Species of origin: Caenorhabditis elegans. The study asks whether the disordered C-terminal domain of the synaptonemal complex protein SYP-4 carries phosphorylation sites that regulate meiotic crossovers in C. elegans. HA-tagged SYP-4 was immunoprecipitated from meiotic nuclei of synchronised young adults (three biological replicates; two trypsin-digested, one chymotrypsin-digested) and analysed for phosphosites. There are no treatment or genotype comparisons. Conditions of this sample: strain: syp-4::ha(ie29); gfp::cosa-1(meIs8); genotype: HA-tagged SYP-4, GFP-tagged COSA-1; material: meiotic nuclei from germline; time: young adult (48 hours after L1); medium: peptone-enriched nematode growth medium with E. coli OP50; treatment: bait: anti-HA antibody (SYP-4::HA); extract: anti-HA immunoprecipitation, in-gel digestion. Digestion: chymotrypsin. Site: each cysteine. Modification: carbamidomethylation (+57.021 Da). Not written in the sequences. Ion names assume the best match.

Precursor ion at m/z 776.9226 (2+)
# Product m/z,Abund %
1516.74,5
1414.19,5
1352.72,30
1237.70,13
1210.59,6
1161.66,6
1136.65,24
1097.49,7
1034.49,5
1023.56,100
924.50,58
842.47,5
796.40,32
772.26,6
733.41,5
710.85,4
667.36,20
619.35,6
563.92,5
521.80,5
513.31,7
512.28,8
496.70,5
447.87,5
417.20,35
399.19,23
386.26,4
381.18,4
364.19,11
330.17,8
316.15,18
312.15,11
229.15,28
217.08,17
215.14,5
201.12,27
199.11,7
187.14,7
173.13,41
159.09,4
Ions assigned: y3 +PTF = 364.19, y5 +RF = 667.36, y6 +E = 796.40, y7 +K = 924.50, y8 +V = 1023.56, y9 +I = 1136.65, y10 +T = 1237.70, y10++ = 619.35, y11 +D = 1352.72, y12++ +L = 733.41, b2 +SL = 201.12, b3 +D = 316.15, b4 +T = 417.20, b9++ = 521.80, b4-H2O = 399.19, a2 = 173.13, int. TI-CO = 187.14, int. PT = 199.11, int. TI = 215.14, int. DT = 217.08, int. LDT-H2O = 312.15, int. LDT = 330.17, int. VKER = 513.31
Proposed peptides:
* SLDTIVKERFPTF, 99%
Mods: none; Calculated monoisotopic mass: 1551.8297 Da; Cleavages seen: 10 of 12; From protein: Pescadillo homolog (lpd-7, Q95Y89); Taxon: Caenorhabditis elegans; Order not fixed by the main ion series: P11-F13